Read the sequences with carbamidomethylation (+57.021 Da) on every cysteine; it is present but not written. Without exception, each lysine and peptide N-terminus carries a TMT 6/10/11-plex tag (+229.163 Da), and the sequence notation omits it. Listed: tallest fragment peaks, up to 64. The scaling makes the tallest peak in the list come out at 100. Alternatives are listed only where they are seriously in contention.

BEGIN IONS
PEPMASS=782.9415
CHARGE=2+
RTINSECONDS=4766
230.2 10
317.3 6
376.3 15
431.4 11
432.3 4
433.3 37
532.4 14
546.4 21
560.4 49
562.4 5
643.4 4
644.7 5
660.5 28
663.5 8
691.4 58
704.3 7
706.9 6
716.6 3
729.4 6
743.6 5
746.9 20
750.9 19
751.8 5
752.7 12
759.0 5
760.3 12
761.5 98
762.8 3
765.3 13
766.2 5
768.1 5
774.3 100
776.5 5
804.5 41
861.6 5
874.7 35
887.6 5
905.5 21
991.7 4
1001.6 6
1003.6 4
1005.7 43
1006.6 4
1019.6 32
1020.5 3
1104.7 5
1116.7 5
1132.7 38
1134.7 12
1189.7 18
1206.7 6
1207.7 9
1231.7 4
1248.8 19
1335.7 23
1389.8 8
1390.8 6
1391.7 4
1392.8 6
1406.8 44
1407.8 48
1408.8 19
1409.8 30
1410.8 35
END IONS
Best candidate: SNEMITNLGK, probability 0.99
Modifications: only the fixed ones
Elemental formula: C61[13C]8H119N15[15N]2O21S
Calculated monoisotopic mass: 1563.8696 Da
Share of listed intensity explained: 66%
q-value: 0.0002
Protein match: tRNA (guanine(27)-N(2))-dimethyltransferase (TRMT1L, Q7Z2T5)
Taxon: Homo sapiens
Interpreted peaks:
774.3: p-H2O++
761.5: y5
691.4: b4
560.4: b3
1005.7: y7
804.5: b5
1132.7: b8
433.3: y2
874.7: y6
1019.6: b7
660.5: y4
546.4: y3
905.5: b6
1248.8: y9
1189.7: b9
376.3: y1
532.4: a3
1134.7: y8
431.4: b2
663.5: a4
1001.6: b7-H2O
317.3: b1
1116.7: y8-H2O
1104.7: a8
887.6: b6-H2O
743.6: y5-H2O
776.5: a5
432.3: b2 iso1
643.4: y4-NH3
1231.7: y9-NH3
1006.6: y7 iso1
991.7: a7
1020.5: b7 iso1

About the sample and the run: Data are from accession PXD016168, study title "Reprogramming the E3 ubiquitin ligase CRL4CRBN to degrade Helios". The sample was prepared from Homo sapiens. Recorded for this sample: run type: fraction series; strain: Jurkat; material: cells; health: T-cell acute lymphoblastic leukemia cell line; time: 4 hours; tmt channels: vehicle (DMSO) x3, ALV1 1 µM, ALV2 1 µM; fraction: 15. Cleaved with trypsin. MS/MS on Orbitrap Fusion Lumos, fragmentation by CID. MS2 resolution: low (0.5 m/z tolerance).